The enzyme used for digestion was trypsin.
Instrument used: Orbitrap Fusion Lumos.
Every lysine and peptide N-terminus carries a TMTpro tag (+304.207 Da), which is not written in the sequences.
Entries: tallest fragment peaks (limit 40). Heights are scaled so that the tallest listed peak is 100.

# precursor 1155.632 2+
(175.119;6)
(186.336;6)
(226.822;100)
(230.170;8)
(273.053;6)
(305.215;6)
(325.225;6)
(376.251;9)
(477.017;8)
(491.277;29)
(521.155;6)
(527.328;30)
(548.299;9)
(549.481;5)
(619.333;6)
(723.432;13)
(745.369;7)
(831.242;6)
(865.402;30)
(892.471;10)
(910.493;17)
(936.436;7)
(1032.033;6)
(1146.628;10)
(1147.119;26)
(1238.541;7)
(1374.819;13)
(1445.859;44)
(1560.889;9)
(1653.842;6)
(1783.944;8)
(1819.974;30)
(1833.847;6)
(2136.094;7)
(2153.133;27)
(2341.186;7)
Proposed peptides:
#1 ADGAMDAGNMLKPALAR, probability 99%
Modifications: only the fixed ones | Intensity explained: 59% | Backbone bonds with an ion: 10 of 16 | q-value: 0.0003 | Neutral mass: 2309.249 Da
Peak assignments: [(175.119, "y1"), (527.328, "y5"), (1374.819, "y10"), (1445.859, "y11"), (723.432, "y11^2+"), (1560.889, "y12"), (1819.974, "y15"), (910.493, "y15^2+"), (376.251, "b1"), (491.277, "b2"), (548.299, "b3"), (619.333, "b4"), (865.402, "b6"), (936.436, "b7"), (1238.541, "b10"), (1783.944, "b12"), (892.471, "b12^2+"), (1146.628, "p-H2O^2+"), (1147.119, "p-NH3^2+"), (305.215, "cleaved tag")]